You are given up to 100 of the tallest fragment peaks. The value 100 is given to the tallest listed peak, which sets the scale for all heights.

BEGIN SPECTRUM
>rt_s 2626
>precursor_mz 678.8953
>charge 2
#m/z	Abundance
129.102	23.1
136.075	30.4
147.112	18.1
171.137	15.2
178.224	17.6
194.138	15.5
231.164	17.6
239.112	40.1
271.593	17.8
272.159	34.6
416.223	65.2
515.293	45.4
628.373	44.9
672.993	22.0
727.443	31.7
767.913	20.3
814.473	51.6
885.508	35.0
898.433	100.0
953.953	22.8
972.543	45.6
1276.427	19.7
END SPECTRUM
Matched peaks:
- b3, 272.16
- y4, 416.22
- y5, 515.29
- y6, 628.37
- y7, 727.44
- y8, 814.47
- y9, 885.51
- y10, 972.54
Candidate: IGTLSASVLVPGSR - almost certain, 99%
Mass error: -0.9 ppm; Matched intensity: 48%; Backbone bonds with an ion: 8 of 13; Neutral mass: 1355.776 Da; Stretches of unproven order: I1-T3, P11-R14

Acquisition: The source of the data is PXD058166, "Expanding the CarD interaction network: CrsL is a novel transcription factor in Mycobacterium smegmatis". The sample was taken from Mycolicibacterium smegmatis. Sample details: material: cells; genotype: CarD-FLAG; treatment: anhydrotetracycline induction; dose: 1 ng/mL anhydrotetracycline; time: stationary phase (24 h); medium: Middlebrook 7H9 with 0.2% glycerol and 0.05% Tween 80; extract: anti-FLAG immunoprecipitation eluate. The peptides come from proteins digested with trypsin. Instrument = Orbitrap Fusion Lumos; fragmentation = HCD.